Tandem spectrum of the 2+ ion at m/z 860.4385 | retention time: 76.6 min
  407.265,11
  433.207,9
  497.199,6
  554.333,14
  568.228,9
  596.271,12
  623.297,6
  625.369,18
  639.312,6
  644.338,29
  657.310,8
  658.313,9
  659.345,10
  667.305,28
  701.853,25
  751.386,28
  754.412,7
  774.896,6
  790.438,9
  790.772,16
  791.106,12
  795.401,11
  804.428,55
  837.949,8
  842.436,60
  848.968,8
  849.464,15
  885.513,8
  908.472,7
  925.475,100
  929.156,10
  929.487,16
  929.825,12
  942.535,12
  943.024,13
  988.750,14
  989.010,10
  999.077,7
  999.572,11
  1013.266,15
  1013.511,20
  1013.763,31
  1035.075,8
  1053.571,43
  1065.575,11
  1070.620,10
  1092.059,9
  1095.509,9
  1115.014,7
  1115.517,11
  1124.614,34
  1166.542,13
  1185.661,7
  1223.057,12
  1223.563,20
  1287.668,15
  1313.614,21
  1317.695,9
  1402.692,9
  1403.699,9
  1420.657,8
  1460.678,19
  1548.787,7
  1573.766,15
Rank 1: AFVDYAKGNEAFFIK
Chance of being right: 0.99
PTMs: none
Formula: C83H118N18O22
Error: -2.5 ppm
Backbone bonds with an ion: 12 of 14
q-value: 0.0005
What each peak is: y3 (407.265); b4 (433.207); y4 (554.333); b5 (596.271); y5 (625.369); a6 (639.312); y11++ (644.338); b12++ (657.310); b6 (667.305); y12++ (701.853); y13++ (751.386); y6 (754.412); b7 (795.401); y8 (925.475); y9 (1053.571); b10 (1095.509); y10 (1124.614); b11 (1166.542); y11 (1287.668); b12 (1313.614); y12 (1402.692); y12 13C (1403.699); b13 (1460.678); b14 (1573.766)

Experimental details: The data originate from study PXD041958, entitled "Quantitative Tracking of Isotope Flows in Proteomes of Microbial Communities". Experimental condition: organism: acid mine drainage microbial community; material: biofilm; time: time point 0; setting: laboratory bioreactor, 40 °C, aerobic. The protease used was trypsin. Run on LTQ Orbitrap Velos, fragmented with CID.